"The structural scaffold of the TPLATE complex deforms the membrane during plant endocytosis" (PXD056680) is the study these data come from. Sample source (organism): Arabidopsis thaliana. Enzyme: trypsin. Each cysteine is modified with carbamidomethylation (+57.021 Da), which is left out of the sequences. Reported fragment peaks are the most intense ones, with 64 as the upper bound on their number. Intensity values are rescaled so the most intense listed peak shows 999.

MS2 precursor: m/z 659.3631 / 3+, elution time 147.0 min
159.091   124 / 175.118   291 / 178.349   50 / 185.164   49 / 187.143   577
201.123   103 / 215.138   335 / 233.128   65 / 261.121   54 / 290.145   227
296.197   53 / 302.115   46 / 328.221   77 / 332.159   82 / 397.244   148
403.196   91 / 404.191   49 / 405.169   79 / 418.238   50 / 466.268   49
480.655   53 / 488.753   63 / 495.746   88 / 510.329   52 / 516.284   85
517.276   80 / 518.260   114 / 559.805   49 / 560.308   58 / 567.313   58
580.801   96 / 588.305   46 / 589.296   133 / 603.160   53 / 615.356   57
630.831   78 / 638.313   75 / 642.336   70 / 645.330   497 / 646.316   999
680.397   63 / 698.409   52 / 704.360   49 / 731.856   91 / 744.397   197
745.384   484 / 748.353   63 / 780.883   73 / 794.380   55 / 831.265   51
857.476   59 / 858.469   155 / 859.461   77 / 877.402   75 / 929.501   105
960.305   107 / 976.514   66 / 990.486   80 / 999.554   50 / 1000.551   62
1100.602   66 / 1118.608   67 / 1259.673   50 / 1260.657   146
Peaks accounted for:
mz,ion
646.32,y6
187.14,a2
745.38,y7
215.14,b2
175.12,y1
290.15,y2
858.47,y8
397.24,b4-H2O
1260.66,y12
589.30,y5
518.26,y4
929.50,y9
201.12,int(LS)
403.20,int(PYAA)
516.28,int(PYAAL)
332.16,int(PYA)
405.17,y3
630.83,y12 2+
328.22,b3
1118.61,b11
1100.60,b11-H2O
233.13,int(PY-CO)
1000.55,y10
261.12,int(PY)
698.41,b7-H2O
510.33,b5-H2O
Best hit: TILSISTPYAALVGALN(deam)DR
Posterior probability: 0.95
PTMs: deamidation on N17
Formula: C88H146N22O29
Theoretical neutral mass: 1975.0626 Da
Bonds covered: 13 of 18
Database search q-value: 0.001
Residues whose order the peaks leave open: T1-I2, S4-T7, P8-Y9